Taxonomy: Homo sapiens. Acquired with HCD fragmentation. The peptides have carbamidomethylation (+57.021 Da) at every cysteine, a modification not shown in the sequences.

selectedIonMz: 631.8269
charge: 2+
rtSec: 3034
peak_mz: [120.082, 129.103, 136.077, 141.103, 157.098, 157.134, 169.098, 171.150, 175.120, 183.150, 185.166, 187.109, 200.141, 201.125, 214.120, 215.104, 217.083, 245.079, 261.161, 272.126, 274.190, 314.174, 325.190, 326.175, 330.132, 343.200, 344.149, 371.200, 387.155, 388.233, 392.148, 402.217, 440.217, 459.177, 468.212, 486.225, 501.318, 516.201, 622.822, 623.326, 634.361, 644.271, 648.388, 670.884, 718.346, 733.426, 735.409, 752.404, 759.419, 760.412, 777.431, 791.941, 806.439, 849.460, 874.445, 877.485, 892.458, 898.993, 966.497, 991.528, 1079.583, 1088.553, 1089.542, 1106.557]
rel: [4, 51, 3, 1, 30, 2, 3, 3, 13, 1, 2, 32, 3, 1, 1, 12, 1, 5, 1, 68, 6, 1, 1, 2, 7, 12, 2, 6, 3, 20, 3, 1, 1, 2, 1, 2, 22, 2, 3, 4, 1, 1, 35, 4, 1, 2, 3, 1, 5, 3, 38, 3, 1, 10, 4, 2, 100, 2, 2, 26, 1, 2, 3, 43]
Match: GVDVDEFINVR [99%]
Modifications: none; Formula: C55H87N15O19; Monoisotopic mass: 1261.6303 Da; Error: +7.1 ppm; Protein match: Cadherin-8 (CDH8, P55286); Taxon: Homo sapiens; Neutral mass: 1261.639 Da
Annotated peaks:
- 175.12: y(1)
- 274.19: y(2)
- 388.23: y(3)
- 501.32: y(4)
- 648.39: y(5)
- 777.43: y(6)
- 892.46: y(7)
- 991.53: y(8)
- 1106.56: y(9)
- 157.10: b(2)
- 272.13: b(3)
- 486.23: b(5)
- 759.42: y(6)-H2O
- 760.41: y(6)-NH3
- 874.45: y(7)-H2O
- 1088.55: y(9)-H2O
- 468.21: b(5)-H2O
- 129.10: a(2)
- 622.82: p-H2O^2
- 187.11: VD-CO internal
- 214.12: NV internal
- 215.10: VD internal
- 217.08: DE-CO internal
- 245.08: DE internal
- 261.16: FI internal
- 314.17: VDV internal
- 330.13: DVD internal
- 344.15: VDE internal
- 392.15: DEF internal
- 459.18: DVDE internal
- 120.08: immonium F
- 623.33: p-H2O^2+i